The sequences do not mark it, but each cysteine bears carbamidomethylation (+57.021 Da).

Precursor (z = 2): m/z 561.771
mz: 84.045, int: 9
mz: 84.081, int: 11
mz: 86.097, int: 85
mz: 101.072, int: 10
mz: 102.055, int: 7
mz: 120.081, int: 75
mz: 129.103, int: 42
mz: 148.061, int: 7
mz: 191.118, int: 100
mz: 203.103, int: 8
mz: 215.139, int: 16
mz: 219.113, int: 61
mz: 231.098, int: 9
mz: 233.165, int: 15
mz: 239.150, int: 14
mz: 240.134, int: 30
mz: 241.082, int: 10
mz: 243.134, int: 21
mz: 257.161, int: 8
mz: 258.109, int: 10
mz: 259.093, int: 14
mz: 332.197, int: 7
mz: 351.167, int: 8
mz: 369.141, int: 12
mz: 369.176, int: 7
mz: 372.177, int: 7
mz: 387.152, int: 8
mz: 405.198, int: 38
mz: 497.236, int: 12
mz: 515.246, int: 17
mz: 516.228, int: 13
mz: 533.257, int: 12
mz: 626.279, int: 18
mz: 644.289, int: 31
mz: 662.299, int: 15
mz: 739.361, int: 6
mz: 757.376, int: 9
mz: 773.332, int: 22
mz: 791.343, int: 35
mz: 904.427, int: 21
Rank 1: AFIEEQKEE - very strong, 99%
Modified residues: none
Elemental formula: C49H75N11O19
Bond coverage: 6 of 8
Source protein: Elongation factor G (fusA, A0A0B7GUM4)
Location: 685-693
Neutral mass: 1121.527 Da
Order not fixed by the main ion series: A1-F2, K7-E8
Matched peaks: 84.05 is Imm-E-H2O, 84.08 is Imm-K-NH3, 86.10 is Imm-L/I, 101.07 is Imm-Q, 102.06 is Imm-E, 120.08 is Imm-F, 148.06 is y1, 191.12 is a2, 215.14 is internal IE-CO, 219.11 is b2, 243.13 is internal IE, 257.16 is internal QK, 258.11 is internal EQ, 259.09 is y2-H2O, 332.20 is b3, 369.14 is internal EEQ-H2O, 372.18 is internal IEE, 387.15 is internal EEQ, 405.20 is y3, 515.25 is y4-H2O, 516.23 is y4-NH3, 533.26 is y4, 644.29 is y5-H2O, 662.30 is y5, 773.33 is y6-H2O, 791.34 is y6, 904.43 is y7

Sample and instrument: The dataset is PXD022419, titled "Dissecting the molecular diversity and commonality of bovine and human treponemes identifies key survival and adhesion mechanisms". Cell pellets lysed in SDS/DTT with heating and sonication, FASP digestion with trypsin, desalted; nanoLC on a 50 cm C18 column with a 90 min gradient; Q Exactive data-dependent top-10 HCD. Sample details: organism: Treponema phagedenis; material: cell pellet. The digest was prepared with trypsin. Instrument = Q Exactive.